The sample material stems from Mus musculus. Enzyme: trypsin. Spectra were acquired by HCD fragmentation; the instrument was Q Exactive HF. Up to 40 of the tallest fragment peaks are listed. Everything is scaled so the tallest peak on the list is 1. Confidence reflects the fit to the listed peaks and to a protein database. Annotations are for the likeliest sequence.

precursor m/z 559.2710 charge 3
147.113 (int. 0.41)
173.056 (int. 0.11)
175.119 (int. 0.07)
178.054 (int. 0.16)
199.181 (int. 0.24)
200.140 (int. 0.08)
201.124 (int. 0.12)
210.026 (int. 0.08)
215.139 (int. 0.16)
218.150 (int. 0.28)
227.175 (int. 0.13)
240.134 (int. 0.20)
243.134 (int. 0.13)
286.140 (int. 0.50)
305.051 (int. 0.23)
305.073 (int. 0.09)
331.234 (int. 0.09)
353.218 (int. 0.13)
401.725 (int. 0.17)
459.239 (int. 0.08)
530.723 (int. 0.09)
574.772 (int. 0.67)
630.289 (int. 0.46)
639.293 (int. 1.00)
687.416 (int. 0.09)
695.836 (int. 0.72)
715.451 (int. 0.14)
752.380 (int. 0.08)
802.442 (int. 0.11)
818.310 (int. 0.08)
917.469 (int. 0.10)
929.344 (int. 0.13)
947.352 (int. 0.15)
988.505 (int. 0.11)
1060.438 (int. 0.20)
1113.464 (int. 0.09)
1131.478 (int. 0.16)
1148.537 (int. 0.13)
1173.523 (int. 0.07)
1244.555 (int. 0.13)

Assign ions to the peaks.
y1 +K at 147.113, y2 +A at 218.150, y3 +L at 331.234, y6 +RAE at 687.416, y7 +D at 802.442, y7 2+ at 401.725, y8 +D at 917.469, y8 2+ at 459.239, y9 +A at 988.505, y10 +C[Carbamidomethyl] at 1148.537, y10 2+ at 574.772, y11 2+ +E at 639.293, y12 2+ +L at 695.836, y13 2+ +L at 752.380, b2 +GD at 173.056, b3 +L at 286.140, y2-H2O at 200.140, y2-NH3 at 201.124, y11-H2O 2+ at 630.289, internal LL-CO at 199.181, internal LE-CO at 215.139, internal LL at 227.175, internal LE at 243.134

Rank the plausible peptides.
{"GDLLEC[Carbamidomethyl]ADDRAELAK": "99%"}

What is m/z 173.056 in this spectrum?
m/z 173.056, ion b2, the first 2 residues (GD), charge 1+.

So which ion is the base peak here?
The peak at m/z 639.293 is assigned to y11 2+, which represents the last 11 residues (ECADDRAELAK), charge 2+.

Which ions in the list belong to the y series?
y1, y2, y3, y6, y7, y8, y9, y10, y11, y12 and y13.

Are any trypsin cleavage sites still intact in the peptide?
1 altogether: after R10.